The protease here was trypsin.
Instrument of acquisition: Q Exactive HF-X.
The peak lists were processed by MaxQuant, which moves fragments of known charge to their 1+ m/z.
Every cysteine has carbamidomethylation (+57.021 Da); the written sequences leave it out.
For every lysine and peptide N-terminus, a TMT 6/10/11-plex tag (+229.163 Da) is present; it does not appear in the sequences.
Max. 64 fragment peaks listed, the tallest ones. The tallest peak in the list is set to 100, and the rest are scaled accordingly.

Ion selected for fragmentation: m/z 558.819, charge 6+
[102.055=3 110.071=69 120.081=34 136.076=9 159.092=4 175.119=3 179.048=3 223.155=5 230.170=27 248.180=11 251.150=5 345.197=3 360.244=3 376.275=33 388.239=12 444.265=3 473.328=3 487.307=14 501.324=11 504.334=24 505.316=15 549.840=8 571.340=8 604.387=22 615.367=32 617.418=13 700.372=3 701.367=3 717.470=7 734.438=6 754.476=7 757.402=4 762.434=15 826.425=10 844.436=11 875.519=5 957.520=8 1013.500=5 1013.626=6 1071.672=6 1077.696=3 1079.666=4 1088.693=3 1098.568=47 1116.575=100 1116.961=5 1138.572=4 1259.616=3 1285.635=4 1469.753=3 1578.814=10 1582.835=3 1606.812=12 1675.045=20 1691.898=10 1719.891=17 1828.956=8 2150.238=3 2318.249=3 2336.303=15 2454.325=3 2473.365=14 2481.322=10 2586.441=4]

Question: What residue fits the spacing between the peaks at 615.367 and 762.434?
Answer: The residue matching the gap of 147.067 is phenylalanine (F), residue mass 147.068.

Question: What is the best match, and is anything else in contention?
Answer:
#1 GTINFLHADCDKFRHPLLHIQK, probability 99%

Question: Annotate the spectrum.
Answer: H immonium at 110.071, F immonium at 120.081, y1 at 376.275, b4 at 615.367, intact tag at 230.170, y2 at 504.334, y15 at 2336.303, b5 at 762.434, y2-NH3 at 487.307, y16 at 2473.365, y3 at 617.418, b2 at 388.239, b3 at 501.324, b17 at 2481.322, y4 at 754.476, a5 at 734.438, internal-LH at 251.150, b6 at 875.519, internal-LH-CO at 223.155, y17 at 2586.441, a3 at 473.328, y7 at 1077.696, y13 at 2150.238, a2 at 360.244

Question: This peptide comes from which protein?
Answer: Endoplasmic reticulum resident protein 44 (ERP44, Q9BS26), residues 292 to 313.

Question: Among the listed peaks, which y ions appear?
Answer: y1, y2, y3, y4, y7, y13, y15, y16 and y17.

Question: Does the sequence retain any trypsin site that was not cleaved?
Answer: Number missed: 2, directly after K12 and R14.